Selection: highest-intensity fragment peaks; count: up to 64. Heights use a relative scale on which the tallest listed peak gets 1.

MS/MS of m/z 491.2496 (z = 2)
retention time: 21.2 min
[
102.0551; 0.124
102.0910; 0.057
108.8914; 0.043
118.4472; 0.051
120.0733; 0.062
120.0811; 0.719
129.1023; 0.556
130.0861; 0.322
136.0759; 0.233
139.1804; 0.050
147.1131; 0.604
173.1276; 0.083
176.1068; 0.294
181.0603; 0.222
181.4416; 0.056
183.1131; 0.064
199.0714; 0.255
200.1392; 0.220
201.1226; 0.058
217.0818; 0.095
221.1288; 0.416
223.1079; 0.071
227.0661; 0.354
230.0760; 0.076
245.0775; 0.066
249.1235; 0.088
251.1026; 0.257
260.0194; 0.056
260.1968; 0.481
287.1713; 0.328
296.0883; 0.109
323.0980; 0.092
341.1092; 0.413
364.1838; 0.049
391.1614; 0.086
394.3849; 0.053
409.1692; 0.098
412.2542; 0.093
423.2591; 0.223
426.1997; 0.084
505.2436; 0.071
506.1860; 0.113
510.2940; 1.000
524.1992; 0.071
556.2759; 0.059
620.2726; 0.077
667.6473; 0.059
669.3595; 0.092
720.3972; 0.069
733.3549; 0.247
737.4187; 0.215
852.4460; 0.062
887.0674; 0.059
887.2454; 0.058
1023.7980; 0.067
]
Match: EDNISYLK, 99%
Mods: none | Protein: Membrane protein (CD630_12840, Q18BE5) | Taxon: Clostridioides difficile | Measured neutral mass: 980.485 Da
Assignments:
[
102.0551; 0.124 = a1
102.0910; 0.057 = ?
108.8914; 0.043 = ?
118.4472; 0.051 = ?
120.0733; 0.062 = ?
120.0811; 0.719 = ?
129.1023; 0.556 = y1-H2O
130.0861; 0.322 = y1-NH3
136.0759; 0.233 = imm. Y
139.1804; 0.050 = ?
147.1131; 0.604 = y1
173.1276; 0.083 = internal IS-CO
176.1068; 0.294 = ?
181.0603; 0.222 = ?
181.4416; 0.056 = ?
183.1131; 0.064 = internal IS-H2O
199.0714; 0.255 = ?
200.1392; 0.220 = ?
201.1226; 0.058 = internal IS
217.0818; 0.095 = a2
221.1288; 0.416 = ?
223.1079; 0.071 = internal SY-CO
227.0661; 0.354 = b2-H2O
230.0760; 0.076 = internal DN
245.0775; 0.066 = b2
249.1235; 0.088 = ?
251.1026; 0.257 = internal SY
260.0194; 0.056 = ?
260.1968; 0.481 = y2
287.1713; 0.328 = ?
296.0883; 0.109 = ?
323.0980; 0.092 = ?
341.1092; 0.413 = b3-H2O
364.1838; 0.049 = internal ISY
391.1614; 0.086 = ?
394.3849; 0.053 = ?
409.1692; 0.098 = ?
412.2542; 0.093 = ?
423.2591; 0.223 = y3
426.1997; 0.084 = ?
505.2436; 0.071 = ?
506.1860; 0.113 = ?
510.2940; 1.000 = y4
524.1992; 0.071 = ?
556.2759; 0.059 = ?
620.2726; 0.077 = ?
667.6473; 0.059 = ?
669.3595; 0.092 = ?
720.3972; 0.069 = y6-NH3
733.3549; 0.247 = ?
737.4187; 0.215 = y6
852.4460; 0.062 = y7
887.0674; 0.059 = ?
887.2454; 0.058 = ?
1023.7980; 0.067 = ?
]

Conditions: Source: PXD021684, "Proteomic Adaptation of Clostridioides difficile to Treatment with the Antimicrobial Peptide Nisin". The sample originates from Clostridioides difficile 630. Sample details: strain: 630Δerm; genotype: wild type; material: cells; medium: brain heart infusion; treatment: none (control, before nisin); time: 0 min; extract: membrane fraction; method: Q Exactive, top10 DDA. Digestion was done with trypsin. The method of fragmentation was HCD.